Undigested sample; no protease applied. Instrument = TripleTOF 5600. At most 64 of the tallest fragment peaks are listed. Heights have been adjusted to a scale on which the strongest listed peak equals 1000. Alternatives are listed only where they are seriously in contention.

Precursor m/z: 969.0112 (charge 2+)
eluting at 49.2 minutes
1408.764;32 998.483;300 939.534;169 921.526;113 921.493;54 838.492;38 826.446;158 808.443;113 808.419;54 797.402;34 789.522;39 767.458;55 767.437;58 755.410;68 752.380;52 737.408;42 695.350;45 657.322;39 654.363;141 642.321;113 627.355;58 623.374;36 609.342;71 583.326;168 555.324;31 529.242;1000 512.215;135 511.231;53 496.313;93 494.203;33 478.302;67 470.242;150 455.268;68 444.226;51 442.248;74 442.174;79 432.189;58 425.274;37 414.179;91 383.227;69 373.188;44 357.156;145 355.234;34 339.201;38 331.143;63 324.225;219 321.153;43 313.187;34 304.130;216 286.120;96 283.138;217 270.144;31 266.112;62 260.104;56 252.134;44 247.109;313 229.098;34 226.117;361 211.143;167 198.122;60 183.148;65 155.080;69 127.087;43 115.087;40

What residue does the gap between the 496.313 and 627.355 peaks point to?
The residue matching the gap of 131.042 is methionine (M), residue mass 131.040.

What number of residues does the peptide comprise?
19 residues in total.

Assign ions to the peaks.
247.109 is y2, 304.130 is y3, 432.189 is y4, 529.242 is y5, 642.321 is y6, 998.483 is y10, 270.144 is b3, 383.227 is b4, 496.313 is b5, 627.355 is b6, 755.410 is b7, 826.446 is b8, 939.534 is b9, 1408.764 is b14, 229.098 is y2-H2O, 286.120 is y3-H2O, 414.179 is y4-H2O, 512.215 is y5-NH3, 155.080 is b2-H2O, 252.134 is b3-H2O, 478.302 is b5-H2O, 609.342 is b6-H2O, 737.408 is b7-H2O, 808.443 is b8-H2O, 921.526 is b9-H2O, 355.234 is a4, 183.148 is int PL-CO, 198.122 is int PQ-CO, 211.143 is int PL, 226.117 is int PQ, 260.104 is int MQ, 283.138 is int PQG, 313.187 is int QAL, 324.225 is int PLL, 331.143 is int MQA, 339.201 is int LPQ, 357.156 is int PMGA, 373.188 is int LMQ, 425.274 is int TPLL, 444.226 is int LMQA, 455.268 is int PLLM, 470.242 is int PMGAL, 583.326 is int PLLMQ, 654.363 is int PLLMQA

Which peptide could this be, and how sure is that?
ATPLLMQALPMGALPQGPM, 99%

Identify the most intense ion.
That peak, m/z 529.242, is y5: the last 5 residues (PQGPM), charge 1+.

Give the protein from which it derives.
HLA class II histocompatibility antigen gamma chain (CD74, P04233), residues 110 to 128.

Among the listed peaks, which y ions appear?
y2, y3, y4, y5, y6 and y10.